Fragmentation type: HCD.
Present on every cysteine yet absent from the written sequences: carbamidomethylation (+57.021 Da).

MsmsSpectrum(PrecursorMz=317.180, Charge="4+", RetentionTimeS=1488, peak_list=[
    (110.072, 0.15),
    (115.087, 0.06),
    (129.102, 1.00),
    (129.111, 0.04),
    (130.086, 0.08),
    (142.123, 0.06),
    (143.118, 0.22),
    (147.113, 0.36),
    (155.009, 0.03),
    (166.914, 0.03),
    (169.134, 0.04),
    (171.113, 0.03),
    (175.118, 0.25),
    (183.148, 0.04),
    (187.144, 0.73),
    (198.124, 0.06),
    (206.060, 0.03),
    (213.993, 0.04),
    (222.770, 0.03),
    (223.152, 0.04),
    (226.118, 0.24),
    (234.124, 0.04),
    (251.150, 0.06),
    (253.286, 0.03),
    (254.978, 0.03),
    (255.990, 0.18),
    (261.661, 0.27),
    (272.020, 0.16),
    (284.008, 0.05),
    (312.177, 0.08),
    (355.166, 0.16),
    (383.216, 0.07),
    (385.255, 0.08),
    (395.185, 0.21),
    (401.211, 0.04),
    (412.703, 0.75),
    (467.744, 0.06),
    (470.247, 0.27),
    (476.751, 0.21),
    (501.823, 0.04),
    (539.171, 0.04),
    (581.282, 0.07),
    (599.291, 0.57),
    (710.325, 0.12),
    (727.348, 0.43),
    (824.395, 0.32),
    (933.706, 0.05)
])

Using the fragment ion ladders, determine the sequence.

The precursor, m/z 317.180 with charge state 4+, has neutral mass 1264.691 Da.

y series | from C-terminus | start H2O + H+ (19.018):
y1 175.118: +156.100 = R
y2 312.177: +137.059 = H
y3 383.216: +71.039 = A
y4 470.247: +87.031 = S
y5 599.291: +129.044 = E
y6 727.348: +128.057 = Q
y7 824.395: +97.047 = P
Last y ion to whole peptide (MH+): 441.30 = residues left unassigned

These steps get as far as {441.30}PQESAHR, leaving the gaps open.

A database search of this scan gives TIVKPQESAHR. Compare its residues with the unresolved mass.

TIVK weighs 441.295, for the gap of 441.30.
Whole peptide: calculated 1264.689 Da, measured 1264.691.

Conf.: firm, 99%
Annotation: immonium H (110.072), y1 (175.118), a2 (187.144), int. PQ-CO (198.124), int. PQ (226.118), y2 (312.177), y3 (383.216), y7++ (412.703), y8-H2O++ (467.744), y4 (470.247), y8++ (476.751), y5-H2O (581.282), y5 (599.291), y6-NH3 (710.325), y6 (727.348), y7 (824.395)